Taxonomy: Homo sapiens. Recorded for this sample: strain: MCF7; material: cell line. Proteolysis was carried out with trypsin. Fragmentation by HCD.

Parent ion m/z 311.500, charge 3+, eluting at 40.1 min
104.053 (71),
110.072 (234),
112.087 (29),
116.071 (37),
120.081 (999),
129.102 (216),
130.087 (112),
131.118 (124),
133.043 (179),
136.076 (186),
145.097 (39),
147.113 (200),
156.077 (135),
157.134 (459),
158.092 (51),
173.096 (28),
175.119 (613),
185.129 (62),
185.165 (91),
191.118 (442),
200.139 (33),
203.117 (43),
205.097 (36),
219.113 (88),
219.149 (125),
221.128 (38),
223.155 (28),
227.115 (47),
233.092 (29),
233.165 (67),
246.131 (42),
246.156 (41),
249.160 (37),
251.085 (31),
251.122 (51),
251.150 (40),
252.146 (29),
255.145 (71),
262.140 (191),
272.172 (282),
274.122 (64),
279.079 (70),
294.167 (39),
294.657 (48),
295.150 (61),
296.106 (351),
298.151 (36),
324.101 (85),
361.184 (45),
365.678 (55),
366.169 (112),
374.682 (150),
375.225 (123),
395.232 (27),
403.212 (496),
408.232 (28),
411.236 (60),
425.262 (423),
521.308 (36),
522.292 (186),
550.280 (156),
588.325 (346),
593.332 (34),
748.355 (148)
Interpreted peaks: 175.119 y1 | 425.262 y3 | 588.325 y4 | 748.355 y5 | 374.682 y5^2 | 185.129 b2 | 158.092 y1-NH3 | 294.167 y2-H2O | 295.150 y2-NH3 | 408.232 y3-NH3 | 366.169 y5-NH3^2 | 157.134 a2 | 110.072 immonium H | 112.087 immonium R-NH3 | 133.043 immonium C(cam) | 136.076 immonium Y
Match: ALC(+57.02)YIHR
Conf.: 90%
PTMs: carbamidomethylation on C3
Intensity explained: 35%
Bonds covered: 4 of 6
Protein match: General transcription factor IIH subunit 3 (GTF2H3, Q13889)
Position in protein: 140-146
Precursor neutral mass: 931.478 Da
Order not fixed by the main ion series: A1-L2, I5-H6